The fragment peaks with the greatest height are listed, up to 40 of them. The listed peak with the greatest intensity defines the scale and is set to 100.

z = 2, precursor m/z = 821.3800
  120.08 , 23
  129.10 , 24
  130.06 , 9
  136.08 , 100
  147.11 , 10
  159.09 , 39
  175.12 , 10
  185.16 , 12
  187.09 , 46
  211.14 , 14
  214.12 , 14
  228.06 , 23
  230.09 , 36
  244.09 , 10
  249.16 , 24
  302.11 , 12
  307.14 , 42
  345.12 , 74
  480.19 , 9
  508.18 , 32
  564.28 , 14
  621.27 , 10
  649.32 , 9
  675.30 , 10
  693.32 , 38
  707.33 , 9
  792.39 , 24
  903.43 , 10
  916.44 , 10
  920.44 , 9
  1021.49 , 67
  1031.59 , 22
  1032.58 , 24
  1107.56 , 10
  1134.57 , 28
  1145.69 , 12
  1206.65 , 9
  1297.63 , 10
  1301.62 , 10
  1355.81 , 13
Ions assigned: 147.11 is y1 | 307.14 is y2 | 564.28 is y4 | 693.32 is y5 | 792.39 is y6 | 920.44 is y7 | 1021.49 is y8 | 1134.57 is y9 | 1297.63 is y10 | 649.32 is y10²⁺ | 230.09 is b1 | 345.12 is b2 | 508.18 is b3 | 621.27 is b4 | 129.10 is y1-H2O | 675.30 is y5-H2O | 903.43 is y7-NH3 | 480.19 is a3 | 136.08 is imm(Y) | 159.09 is imm(W)
Best candidate: [Carbamyl]-WDYLTQVEKEC[Carbamidomethyl]K
Assignment confidence: 99%
Lower-ranked matches: -
Modified residues: carbamylation on the N-terminus and carbamidomethylation on C11; Elemental formula: C72H108N18O24S; Mass error: -3.1 ppm; Bonds covered: 10 of 11; Species: Homo sapiens; Measured neutral mass: 1640.745 Da; Stretches of unproven order: K9-E10

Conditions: Source species: Homo sapiens. Experimental condition: material: cultured cells; fraction: HILIC fraction 10. Peptides were generated by digestion with trypsin. Ion dissociation was performed by HCD.